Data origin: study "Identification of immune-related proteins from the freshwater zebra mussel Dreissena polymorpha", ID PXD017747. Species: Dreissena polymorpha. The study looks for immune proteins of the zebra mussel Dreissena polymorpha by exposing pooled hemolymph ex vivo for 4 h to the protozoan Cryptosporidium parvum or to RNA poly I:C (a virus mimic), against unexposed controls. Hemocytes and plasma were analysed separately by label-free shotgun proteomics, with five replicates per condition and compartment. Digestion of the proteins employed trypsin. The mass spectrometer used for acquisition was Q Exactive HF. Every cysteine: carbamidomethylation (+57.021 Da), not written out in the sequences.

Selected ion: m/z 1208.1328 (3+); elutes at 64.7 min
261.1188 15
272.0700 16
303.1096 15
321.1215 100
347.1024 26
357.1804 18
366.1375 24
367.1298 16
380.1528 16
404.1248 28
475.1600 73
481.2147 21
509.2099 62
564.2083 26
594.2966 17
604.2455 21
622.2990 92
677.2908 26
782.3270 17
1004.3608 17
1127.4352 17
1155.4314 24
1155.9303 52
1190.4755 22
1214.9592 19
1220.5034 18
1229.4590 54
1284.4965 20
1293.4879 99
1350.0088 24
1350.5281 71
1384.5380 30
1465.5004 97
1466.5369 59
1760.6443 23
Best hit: GNAEHLCTCFCDGTHSCTGSGFEISCLGGECAA
Match probability: 0.90
Modified residues: only the fixed ones | Molecular formula: C143H216N44O55S6 | Calculated mass: 3621.3782 Da | Mass error: -0.4 ppm | Matched intensity: 73% | Bond coverage: 15 of 32 | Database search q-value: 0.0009 | Protein: Uncharacterized protein (DPMN_031324, A0A9D4RH80) | Peptide ends: one end was not made by the enzyme
Labelled peaks:
321.1215 → y3
564.2083 → y6
677.2908 → y7
1127.4352 → y30^3+
509.2099 → b5
622.2990 → b6
782.3270 → b7
1190.4755 → b10
1350.5281 → b11
1465.5004 → b12
1760.6443 → b15
1004.3608 → b17^2+
1155.4314 → b21^2+
1293.4879 → b23^2+
1350.0088 → b24^2+
303.1096 → y3-H2O
1284.4965 → b23-H2O^2+
1384.5380 → b25-H2O^2+
481.2147 → a5
594.2966 → a6
347.1024 → internal-GEC
404.1248 → internal-GGEC
1155.9303 → b21^2+ iso1